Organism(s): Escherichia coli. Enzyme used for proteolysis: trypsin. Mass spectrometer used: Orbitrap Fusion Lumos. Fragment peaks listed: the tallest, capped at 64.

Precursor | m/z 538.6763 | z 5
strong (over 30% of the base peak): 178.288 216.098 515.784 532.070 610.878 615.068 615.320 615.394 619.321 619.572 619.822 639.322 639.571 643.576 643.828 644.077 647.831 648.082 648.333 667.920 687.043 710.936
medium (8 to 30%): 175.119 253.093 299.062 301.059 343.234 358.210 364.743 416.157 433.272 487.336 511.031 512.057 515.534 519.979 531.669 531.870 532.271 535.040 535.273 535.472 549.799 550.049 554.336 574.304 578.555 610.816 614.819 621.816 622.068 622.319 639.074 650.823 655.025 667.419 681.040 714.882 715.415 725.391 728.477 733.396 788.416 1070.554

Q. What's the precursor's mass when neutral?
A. The calculation (m/z − 1.00728) × 5 returns 2688.345 Da.

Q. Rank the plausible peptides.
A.
#1 TNYDHPSAMDHSLLLEHLQALKR (prob. 99%)

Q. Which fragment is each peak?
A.
175.119 → y1
216.098 → b2
364.743 → y6^2
416.157 → int(YDH)
433.272 → y7^2
487.336 → y4
519.979 → y13^3
535.273 → parent-17^5
535.472 → parent-17^5 M+1
554.336 → y9^2
610.878 → y10^2
615.394 → y5
667.419 → y11^2
667.920 → y11^2 M+1
687.043 → y18^3
710.936 → y12^2
728.477 → y6

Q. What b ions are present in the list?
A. b2.

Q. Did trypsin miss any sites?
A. 1, namely after K22.

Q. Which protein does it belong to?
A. Uridine kinase (udk, P0A8F6), residues 64 to 86.

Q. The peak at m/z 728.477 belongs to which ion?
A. Assignment for m/z 728.477: y6, i.e. the last 6 residues (LQALKR), charge 1+.